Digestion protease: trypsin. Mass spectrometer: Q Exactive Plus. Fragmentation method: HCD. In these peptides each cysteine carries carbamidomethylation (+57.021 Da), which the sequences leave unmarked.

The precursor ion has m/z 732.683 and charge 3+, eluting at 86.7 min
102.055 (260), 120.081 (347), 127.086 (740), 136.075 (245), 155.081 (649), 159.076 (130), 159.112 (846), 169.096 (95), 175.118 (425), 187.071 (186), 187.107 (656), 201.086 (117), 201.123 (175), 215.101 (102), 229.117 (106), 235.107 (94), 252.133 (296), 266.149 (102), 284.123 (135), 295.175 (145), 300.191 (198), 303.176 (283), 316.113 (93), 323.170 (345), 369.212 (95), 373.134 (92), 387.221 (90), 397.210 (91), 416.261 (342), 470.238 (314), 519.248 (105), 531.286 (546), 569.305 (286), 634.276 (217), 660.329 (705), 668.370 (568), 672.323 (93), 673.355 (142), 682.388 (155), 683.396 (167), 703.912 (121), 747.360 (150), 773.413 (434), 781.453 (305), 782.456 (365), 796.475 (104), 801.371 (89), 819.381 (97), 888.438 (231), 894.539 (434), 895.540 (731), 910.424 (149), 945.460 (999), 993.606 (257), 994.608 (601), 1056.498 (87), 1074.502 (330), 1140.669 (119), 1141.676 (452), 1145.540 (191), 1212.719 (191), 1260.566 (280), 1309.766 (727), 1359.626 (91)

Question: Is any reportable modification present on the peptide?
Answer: No, none to report.

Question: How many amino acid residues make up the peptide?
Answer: Peptide length = 20 residues.

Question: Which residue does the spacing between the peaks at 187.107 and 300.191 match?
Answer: The residue matching the gap of 113.084 is leucine or isoleucine (L/I), residue mass 113.084.

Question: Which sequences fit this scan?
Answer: SVISSESFVDAEGDLEDLQR
P(correct): 0.99

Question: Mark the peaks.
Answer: {"y8": 945.460, "a2": 159.112, "y5": 660.329, "b2": 187.107, "y4": 531.286, "y6": 773.413, "y1": 175.118, "imm. F": 120.081, "y3": 416.261, "y9": 1074.502, "y2": 303.176, "y11": 1260.566, "imm. E": 102.055, "y7": 888.438, "b3": 300.191, "y10": 1145.540, "internal-DA": 187.071, "internal-IS": 201.123, "internal-DA-CO": 159.076, "internal-AE": 201.086, "internal-DL": 229.117, "y4++": 266.149, "internal-VD": 215.101, "b8-H2O": 819.381, "b2-H2O": 169.096, "b4-H2O": 369.212, "internal-SF": 235.107, "internal-DAE": 316.113, "b7-H2O": 672.323, "internal-DAEG": 373.134, "y12": 1359.626, "b4": 387.221, "y9-H2O": 1056.498}
Likely co-fragmented peptide: GPPAFVIIPEAVPR, charge 2, m/z 731.93; its peaks: b2 155.081, b3 252.133, b4 323.170, b5 470.238, b6 569.305, y6 668.370, b7 682.388, y7 781.453, y8 894.539, y9 993.606, y10 1140.669